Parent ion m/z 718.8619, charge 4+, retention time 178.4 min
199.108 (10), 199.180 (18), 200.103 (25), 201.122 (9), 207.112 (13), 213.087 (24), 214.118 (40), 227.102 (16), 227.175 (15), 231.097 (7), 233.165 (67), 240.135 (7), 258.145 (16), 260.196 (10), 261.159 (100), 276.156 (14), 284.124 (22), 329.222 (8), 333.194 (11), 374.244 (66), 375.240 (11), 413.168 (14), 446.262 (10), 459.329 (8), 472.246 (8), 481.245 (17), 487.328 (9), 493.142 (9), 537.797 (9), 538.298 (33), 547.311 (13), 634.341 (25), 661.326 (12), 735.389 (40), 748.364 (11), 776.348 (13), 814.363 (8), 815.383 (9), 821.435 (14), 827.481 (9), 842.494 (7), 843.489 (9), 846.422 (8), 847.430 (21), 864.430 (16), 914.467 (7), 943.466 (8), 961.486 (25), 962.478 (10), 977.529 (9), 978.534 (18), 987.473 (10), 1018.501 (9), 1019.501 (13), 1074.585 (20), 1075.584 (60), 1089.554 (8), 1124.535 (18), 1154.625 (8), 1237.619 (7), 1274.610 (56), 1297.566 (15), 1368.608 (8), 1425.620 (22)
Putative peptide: FLILPDAEAQLDREGDAGPETSTAVEK
Conf.: 0.90
Also possible: FLLLPDAEAQLDREGDAGPETSTAVEK (0.05)
Monoisotopic mass: 2871.4138 Da
Precursor mass error: +1.6 ppm
Bond coverage: 12 of 26
Labelled peaks under the best match: y2 +EK at 276.156, y4 +AV at 446.262, y5 +T at 547.311, y6 +S at 634.341, y7 +T at 735.389, y8 +E at 864.430, y9 +P at 961.486, y9++ at 481.245, y10 +G at 1018.501, y19++ at 987.473, b2 +FL at 261.159, b3 +I at 374.244, b4 +L at 487.328, y2-H2O at 258.145, y8-H2O at 846.422, y9-H2O at 943.466, a2 at 233.165, internal PDA at 284.124, internal PDAE at 413.168

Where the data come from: The sample was obtained from Homo sapiens. Conditions of this sample: material: cell line; strain: JHOS4. Ion dissociation was performed by HCD.